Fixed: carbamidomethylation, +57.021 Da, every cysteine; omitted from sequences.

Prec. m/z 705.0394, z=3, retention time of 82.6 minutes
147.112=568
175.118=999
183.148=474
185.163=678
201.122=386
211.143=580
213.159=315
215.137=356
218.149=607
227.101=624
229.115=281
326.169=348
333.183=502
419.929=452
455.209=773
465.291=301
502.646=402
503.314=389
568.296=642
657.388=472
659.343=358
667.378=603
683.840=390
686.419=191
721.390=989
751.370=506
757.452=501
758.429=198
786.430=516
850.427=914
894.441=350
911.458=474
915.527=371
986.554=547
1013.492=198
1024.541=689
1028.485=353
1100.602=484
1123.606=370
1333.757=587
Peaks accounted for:
mz,ion
147.112,y1 +K
218.149,y2 +A
503.314,y5 +TAL
721.390,y7 +AM[Oxidation]
850.427,y8 +E
1013.492,y9 +Y
686.419,b6
757.452,b7 +A
915.527,b9 +TG
986.554,b10 +A
1100.602,b11 +N
201.122,y2-NH3
657.388,y7-CH4SO
786.430,y8-CH4SO
Best candidate: KPLLYAATGANYEAM[Oxidation]TALAK - very strong
Molecular formula: C95H153N23O29S
Calculated monoisotopic mass: 2112.0925 Da
Backbone bonds with an ion: 10 of 19
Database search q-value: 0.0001
From protein: Corrinoid/iron-sulfur protein large subunit (acsC, Q07340)
Organism: Moorella thermoacetica
Order not fixed by the main ion series: K1-A6, T8-G9, A14-M15, T16-L18

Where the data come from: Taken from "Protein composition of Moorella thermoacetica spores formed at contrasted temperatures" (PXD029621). Source organism: Moorella thermoacetica ATCC 39073. Recorded for this sample: strain: ATCC 39073; material: spores; treatment: sporulation at 55 °C; medium: meat liver agar; extract: total spore protein extract. For digestion, trypsin was used. MS instrument: Exactive Plus | fragmentation: HCD.